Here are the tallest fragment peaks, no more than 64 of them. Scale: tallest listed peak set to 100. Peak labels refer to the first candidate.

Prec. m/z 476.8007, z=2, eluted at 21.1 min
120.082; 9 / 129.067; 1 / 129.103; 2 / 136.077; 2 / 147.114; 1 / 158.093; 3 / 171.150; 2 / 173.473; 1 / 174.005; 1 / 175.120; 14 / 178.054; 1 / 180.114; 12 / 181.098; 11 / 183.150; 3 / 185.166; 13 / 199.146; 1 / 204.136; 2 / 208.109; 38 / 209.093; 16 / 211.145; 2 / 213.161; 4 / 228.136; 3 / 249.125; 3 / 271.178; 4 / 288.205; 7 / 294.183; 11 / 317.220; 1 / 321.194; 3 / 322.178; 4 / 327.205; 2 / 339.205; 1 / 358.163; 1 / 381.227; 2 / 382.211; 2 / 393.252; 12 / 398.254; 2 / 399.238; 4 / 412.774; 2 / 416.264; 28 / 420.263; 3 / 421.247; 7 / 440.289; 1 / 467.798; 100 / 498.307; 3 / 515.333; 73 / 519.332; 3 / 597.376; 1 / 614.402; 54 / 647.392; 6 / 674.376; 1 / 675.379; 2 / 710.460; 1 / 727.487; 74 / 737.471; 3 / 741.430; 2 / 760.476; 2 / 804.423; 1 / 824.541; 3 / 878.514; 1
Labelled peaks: 175.120: y1 +R | 288.205: y2 +L | 416.264: y3 +Q | 515.333: y4 +V | 614.402: y5 +V | 727.487: y6 +I | 824.541: y7 +P | 412.774: y7^2+ | 339.205: b3 +QPI | 158.093: y1-17 | 271.178: y2-17 | 398.254: y3-18 | 399.238: y3-17 | 498.307: y4-17 | 597.376: y5-17 | 710.460: y6-17 | 208.109: b2-18 | 209.093: b2-17 | 321.194: b3-18 | 322.178: b3-17 | 420.263: b4-18 | 421.247: b4-17 | 519.332: b5-18 | 647.392: b6-18 | 760.476: b7-18 | 467.798: p-18^2+ | 171.150: internal-VV-28 | 183.150: internal-PI-28 | 185.166: internal-IV-28 | 199.146: internal-VV | 211.145: internal-PI | 213.161: internal-IV | 228.136: internal-VQ | 327.205: internal-VVQ | 440.289: internal-IVVQ
Putative peptide: QPIVVQLR
Probability: 99%
Other possibilities: -
Modifications: none | Molecular formula: C43H77N13O11 | Theoretical neutral mass: 951.5866 Da | Precursor error: +0.3 ppm | Share of listed intensity explained: 85% | Cleavages seen: 7 of 7 | Measured neutral mass: 951.587 Da

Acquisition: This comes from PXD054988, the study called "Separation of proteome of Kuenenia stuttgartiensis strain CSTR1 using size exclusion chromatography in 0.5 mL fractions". Derived from Candidatus Kuenenia stuttgartensis. Sample details: run type: fraction series; strain: CSTR1; material: cell extract; extract: size exclusion fraction F3 (0.5 mL); fraction: F3. Cleaved with trypsin. Spectra were acquired by HCD fragmentation; the instrument was Orbitrap Fusion.